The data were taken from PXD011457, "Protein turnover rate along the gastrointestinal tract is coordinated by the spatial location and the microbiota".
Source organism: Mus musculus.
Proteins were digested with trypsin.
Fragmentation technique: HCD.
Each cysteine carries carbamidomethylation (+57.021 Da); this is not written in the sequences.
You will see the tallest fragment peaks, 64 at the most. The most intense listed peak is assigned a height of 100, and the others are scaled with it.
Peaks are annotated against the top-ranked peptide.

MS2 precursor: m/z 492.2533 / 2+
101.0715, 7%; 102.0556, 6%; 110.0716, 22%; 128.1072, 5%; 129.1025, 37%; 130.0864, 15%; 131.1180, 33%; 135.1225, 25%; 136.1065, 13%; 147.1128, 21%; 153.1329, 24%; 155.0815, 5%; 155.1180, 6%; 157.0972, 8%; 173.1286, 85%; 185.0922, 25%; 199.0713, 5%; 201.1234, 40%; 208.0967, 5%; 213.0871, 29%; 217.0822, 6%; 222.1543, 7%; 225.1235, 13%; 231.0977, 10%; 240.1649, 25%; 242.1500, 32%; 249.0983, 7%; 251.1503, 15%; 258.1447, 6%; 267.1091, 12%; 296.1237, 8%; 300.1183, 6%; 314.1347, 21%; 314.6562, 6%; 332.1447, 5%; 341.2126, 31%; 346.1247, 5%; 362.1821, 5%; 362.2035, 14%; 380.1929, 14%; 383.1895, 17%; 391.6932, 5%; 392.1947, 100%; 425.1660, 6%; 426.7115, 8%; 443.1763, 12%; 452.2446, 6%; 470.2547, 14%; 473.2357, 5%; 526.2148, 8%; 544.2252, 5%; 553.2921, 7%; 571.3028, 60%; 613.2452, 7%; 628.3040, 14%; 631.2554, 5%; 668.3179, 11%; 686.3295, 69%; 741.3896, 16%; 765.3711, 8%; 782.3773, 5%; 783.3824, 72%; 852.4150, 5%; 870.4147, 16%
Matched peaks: 153.1329 y1 +K[+6.0201], 240.1649 y2 +S, 341.2126 y3 +T, 470.2547 y4 +E, 571.3028 y5 +T, 686.3295 y6 +D, 783.3824 y7 +P, 392.1947 y7^2, 870.4147 y8 +S, 201.1234 b2 +IS, 135.1225 y1-H2O, 136.1065 y1-NH3, 222.1543 y2-H2O, 452.2446 y4-H2O, 553.2921 y5-H2O, 668.3179 y6-H2O, 765.3711 y7-H2O, 383.1895 y7-H2O^2, 173.1286 a2, 157.0972 SP-CO internal, 185.0922 SP internal, 199.0713 DT-H2O internal, 213.0871 PD internal, 217.0822 DT internal, 231.0977 TE internal, 296.1237 PDT-H2O internal, 300.1183 SPD internal, 314.1347 PDT internal, 332.1447 TET internal, 346.1247 DTE internal, 443.1763 PDTE internal, 544.2252 PDTET internal, 631.2554 PDTETS internal, 102.0556 immonium E
Top hit: ISPDTETSK[+6.0201]
Reliability: secure
Alternatives: none in contention
Modifications: a heavy SILAC label on K9
Calculated mass: 982.4914 Da
Matched intensity: 69%
Backbone bonds with an ion: 8 of 8
Protein: Trans-Golgi network integral membrane protein 1 (Tgoln1, Q62313)
Taxon: Mus musculus
Neutral mass: 982.492 Da
Order not shown by the fragments: none